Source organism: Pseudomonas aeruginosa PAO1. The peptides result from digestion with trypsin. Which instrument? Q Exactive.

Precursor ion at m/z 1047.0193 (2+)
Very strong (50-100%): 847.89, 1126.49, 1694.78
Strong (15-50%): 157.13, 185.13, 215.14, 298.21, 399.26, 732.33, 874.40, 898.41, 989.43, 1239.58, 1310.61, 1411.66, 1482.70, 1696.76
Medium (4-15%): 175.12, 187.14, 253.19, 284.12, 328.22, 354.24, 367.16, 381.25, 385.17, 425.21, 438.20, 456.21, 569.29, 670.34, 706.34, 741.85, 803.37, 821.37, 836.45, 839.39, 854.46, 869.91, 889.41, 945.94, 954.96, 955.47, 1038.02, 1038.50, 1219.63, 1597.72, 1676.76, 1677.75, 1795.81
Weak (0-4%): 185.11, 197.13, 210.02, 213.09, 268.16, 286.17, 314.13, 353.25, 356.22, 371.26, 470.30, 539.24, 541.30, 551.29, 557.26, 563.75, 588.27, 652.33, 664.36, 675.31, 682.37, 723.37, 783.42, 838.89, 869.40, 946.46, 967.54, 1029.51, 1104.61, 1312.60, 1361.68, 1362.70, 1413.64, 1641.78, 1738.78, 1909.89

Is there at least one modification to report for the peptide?
The answer is no.

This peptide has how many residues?
20 residues.

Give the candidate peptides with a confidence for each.
* ALLTPDATAIHDAAGSYSYR (confidence 99%)

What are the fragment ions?
* 157.13 = a2
* 175.12 = y1
* 185.13 = b2
* 187.14 = int LT-28
* 197.13 = int LT-18
* 213.09 = int PD
* 215.14 = int LT
* 268.16 = int TAI-18
* 284.12 = int PDA
* 286.17 = int TAI
* 298.21 = b3
* 314.13 = int TPD
* 328.22 = int LLT
* 371.26 = a4
* 381.25 = b4-18
* 385.17 = int TPDA
* 399.26 = b4
* 425.21 = y3
* 456.21 = int PDATA
* 563.75 = y10^2
* 569.29 = int PDATAI
* 588.27 = y4
* 664.36 = b7-18
* 675.31 = y5
* 682.37 = b7
* 706.34 = y13^2
* 732.33 = y6
* 741.85 = y14^2
* 783.42 = b8
* 803.37 = y7
* 836.45 = b9-18
* 838.89 = y16-18^2
* 847.89 = y16^2
* 854.46 = b9
* 874.40 = y8
* 889.41 = y17-18^2
* 898.41 = y17^2
* 945.94 = y18-18^2
* 946.46 = y18-17^2
* 954.96 = y18^2
* 967.54 = b10
* 989.43 = y9
* 1038.02 = prec-18^2
* 1038.50 = prec-17^2
* 1104.61 = b11
* 1126.49 = y10
* 1219.63 = b12
* 1239.58 = y11
* 1310.61 = y12
* 1361.68 = b14
* 1411.66 = y13
* 1482.70 = y14
* 1597.72 = y15
* 1676.76 = y16-18
* 1677.75 = y16-17
* 1694.78 = y16
* 1795.81 = y17